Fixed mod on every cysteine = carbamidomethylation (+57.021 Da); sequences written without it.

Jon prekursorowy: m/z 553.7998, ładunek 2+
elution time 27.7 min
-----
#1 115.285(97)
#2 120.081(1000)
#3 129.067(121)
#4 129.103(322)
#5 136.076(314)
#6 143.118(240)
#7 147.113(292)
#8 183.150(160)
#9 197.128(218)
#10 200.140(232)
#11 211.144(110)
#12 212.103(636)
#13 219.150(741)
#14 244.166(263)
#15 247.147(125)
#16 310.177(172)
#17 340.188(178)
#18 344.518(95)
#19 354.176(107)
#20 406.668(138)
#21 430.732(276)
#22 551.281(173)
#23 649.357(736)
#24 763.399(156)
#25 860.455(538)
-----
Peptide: FVPNPIEYK (prob. 0.99)
Modifications: none
Theoretical neutral mass: 1105.5808 Da
Precursor error: +3.8 ppm
Share of listed intensity explained: 83%
Bonds covered: 5 of 8
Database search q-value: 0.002
Measured neutral mass: 1105.585 Da
Marked peaks: 147.113 y(1), 310.177 y(2), 649.357 y(5), 763.399 y(6), 860.455 y(7), 430.732 y(7)++, 247.147 b(2), 129.103 y(1)-H2O, 219.150 a(2), 183.150 int(PI-CO), 197.128 int(VP), 211.144 int(PI), 212.103 int(PN), 340.188 int(PIE), 551.281 int(PNPIE), 120.081 imm. F, 136.076 imm. Y

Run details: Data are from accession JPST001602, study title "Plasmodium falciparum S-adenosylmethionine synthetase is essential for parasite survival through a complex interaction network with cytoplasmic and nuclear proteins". Sample conditions: organism: Plasmodium falciparum; strain: NF54; extract: streptavidin pull-down of biotinylated proteins; method: nanoLC-MS/MS Orbitrap Exploris 480 DDA positive mode. Enzymatic digestion was performed using trypsin. The spectra were recorded with HCD fragmentation.